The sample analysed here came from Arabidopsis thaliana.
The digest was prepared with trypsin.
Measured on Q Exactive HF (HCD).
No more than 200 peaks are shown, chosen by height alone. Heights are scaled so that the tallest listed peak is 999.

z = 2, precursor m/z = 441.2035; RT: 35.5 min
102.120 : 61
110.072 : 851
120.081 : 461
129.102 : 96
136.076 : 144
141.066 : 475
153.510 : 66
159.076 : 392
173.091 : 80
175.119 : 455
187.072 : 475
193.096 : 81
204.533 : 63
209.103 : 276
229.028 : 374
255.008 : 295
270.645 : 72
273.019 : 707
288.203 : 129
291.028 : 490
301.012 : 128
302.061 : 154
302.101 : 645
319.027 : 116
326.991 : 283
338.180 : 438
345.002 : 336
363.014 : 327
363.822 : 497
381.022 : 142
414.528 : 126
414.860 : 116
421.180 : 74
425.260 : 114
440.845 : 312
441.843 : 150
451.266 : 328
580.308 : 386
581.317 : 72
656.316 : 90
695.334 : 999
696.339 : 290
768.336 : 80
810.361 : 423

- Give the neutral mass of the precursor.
  880.392 Da, obtained as 2 × (m/z − 1.00728).

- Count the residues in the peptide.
  The peptide has 7 residues.

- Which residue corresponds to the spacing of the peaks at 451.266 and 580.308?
  The two peaks differ by 129.042; this matches glutamate (E), residue mass 129.043.

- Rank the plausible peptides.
  1. ADDELYR | 0.99

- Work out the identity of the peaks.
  [(175.12, "y1"), (338.18, "y2"), (451.27, "y3"), (580.31, "y4"), (695.33, "y5"), (810.36, "y6"), (187.07, "b2"), (302.10, "b3"), (159.08, "a2"), (136.08, "imm. Y"), (581.32, "y4 isotope"), (696.34, "y5 isotope")]

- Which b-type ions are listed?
  b2 and b3.

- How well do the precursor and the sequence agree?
  Since the calculated m/z is 441.2036, the error works out to -0.2 ppm.